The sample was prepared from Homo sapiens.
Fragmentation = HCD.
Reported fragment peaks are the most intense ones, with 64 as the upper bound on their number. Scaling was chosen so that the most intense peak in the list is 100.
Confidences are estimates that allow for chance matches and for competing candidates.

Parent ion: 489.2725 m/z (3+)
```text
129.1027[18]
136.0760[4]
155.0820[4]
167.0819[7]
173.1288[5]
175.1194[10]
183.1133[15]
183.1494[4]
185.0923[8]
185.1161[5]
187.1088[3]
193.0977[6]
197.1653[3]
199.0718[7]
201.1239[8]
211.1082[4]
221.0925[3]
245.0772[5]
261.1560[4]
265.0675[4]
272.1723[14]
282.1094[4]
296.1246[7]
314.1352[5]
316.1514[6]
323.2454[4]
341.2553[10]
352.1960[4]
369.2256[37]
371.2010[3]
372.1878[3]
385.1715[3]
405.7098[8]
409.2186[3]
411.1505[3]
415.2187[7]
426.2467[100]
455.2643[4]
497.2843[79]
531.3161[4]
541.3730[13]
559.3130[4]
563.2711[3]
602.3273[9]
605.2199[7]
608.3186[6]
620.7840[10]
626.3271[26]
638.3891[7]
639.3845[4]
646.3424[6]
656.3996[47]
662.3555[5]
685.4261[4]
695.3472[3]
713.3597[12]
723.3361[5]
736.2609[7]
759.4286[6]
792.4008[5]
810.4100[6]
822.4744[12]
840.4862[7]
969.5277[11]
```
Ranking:
- KIVSLDPSEAGPPR 0.99
Chemical formula: C64H108N18O21 | Error: +1.4 ppm | Share of listed intensity explained: 77% | Cleavages seen: 10 of 13 | From protein: Signaling lymphocytic activation molecule (SLAMF1, Q13291) | Position in protein: 77-90 | Protein's organism: Homo sapiens | Stretches of unproven order: K1-V3, S4-L5
Ion assignments: 175.1194 is y1, 272.1723 is y2, 369.2256 is y3, 185.1161 is y3++, 426.2467 is y4, 497.2843 is y5, 626.3271 is y6, 713.3597 is y7, 810.4100 is y8, 405.7098 is y8++, 341.2553 is b3, 541.3730 is b5, 656.3996 is b6, 840.4862 is b8, 969.5277 is b9, 352.1960 is y3-NH3, 409.2186 is y4-NH3, 608.3186 is y6-H2O, 695.3472 is y7-H2O, 792.4008 is y8-H2O, 323.2454 is b3-H2O, 638.3891 is b6-H2O, 822.4744 is b8-H2O, 155.0820 is int(GP), 167.0819 is int(PS-H2O), 173.1288 is int(SL-CO), 183.1133 is int(SL-H2O), 185.0923 is int(PS), 187.1088 is int(VS), 201.1239 is int(SL), 296.1246 is int(PSE-H2O), 314.1352 is int(PSE), 316.1514 is int(SLD), 385.1715 is int(PSEA), 415.2187 is int(VSLD)